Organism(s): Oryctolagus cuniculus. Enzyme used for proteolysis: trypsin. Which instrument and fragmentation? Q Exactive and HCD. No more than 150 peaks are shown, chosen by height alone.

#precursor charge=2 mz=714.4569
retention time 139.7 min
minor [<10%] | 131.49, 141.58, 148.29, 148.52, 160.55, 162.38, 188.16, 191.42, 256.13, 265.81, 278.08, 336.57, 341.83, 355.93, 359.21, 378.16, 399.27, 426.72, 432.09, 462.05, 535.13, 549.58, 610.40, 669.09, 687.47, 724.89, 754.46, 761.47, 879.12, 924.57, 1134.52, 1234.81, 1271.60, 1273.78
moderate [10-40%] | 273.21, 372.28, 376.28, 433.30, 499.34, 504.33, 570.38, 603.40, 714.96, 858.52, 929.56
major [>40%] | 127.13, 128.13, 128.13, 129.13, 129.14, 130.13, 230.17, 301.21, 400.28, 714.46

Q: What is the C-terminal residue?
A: Lysine (K).

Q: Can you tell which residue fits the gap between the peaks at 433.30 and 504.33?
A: Peak-to-peak difference 71.03; matches alanine (A), residue mass 71.04.

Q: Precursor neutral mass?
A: Mass (neutral) 1426.899 Da, computed as (m/z − 1.00728) × 2.

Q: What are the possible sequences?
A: [TMT6plex]-AVVAPSAVAGK[TMT6plex]
Chance of being right: 99%
Not ruled out: -

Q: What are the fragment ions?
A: reporter ion 127.13; reporter ion 128.13; reporter ion 128.13; reporter ion 129.13; reporter ion 129.14; reporter ion 130.13; tag ion 230.17; internal-APS 256.13; a1 273.21; b1 301.21; a2 372.28; y1 376.28; b2 400.28; y2 433.30; b3 499.34; y3 504.33; b4 570.38; y4 603.40; prec++ 714.46; prec++ isotope 714.96; b6 754.46; y6 761.47; y7 858.52; b8 924.57; y8 929.56

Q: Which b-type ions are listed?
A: b1, b2, b3, b4, b6 and b8.

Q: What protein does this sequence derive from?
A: NADH dehydrogenase [ubiquinone] 1 beta subcomplex subunit 11, mitochondrial (NDUFB11, G1SV04), residues 36 to 46.

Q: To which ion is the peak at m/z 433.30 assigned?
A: mz=433.30; ion=y2; description=the last 2 residues (GK), charge 1+

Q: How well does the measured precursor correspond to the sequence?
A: The calculated m/z comes out at 714.4529, for an error of +5.5 ppm.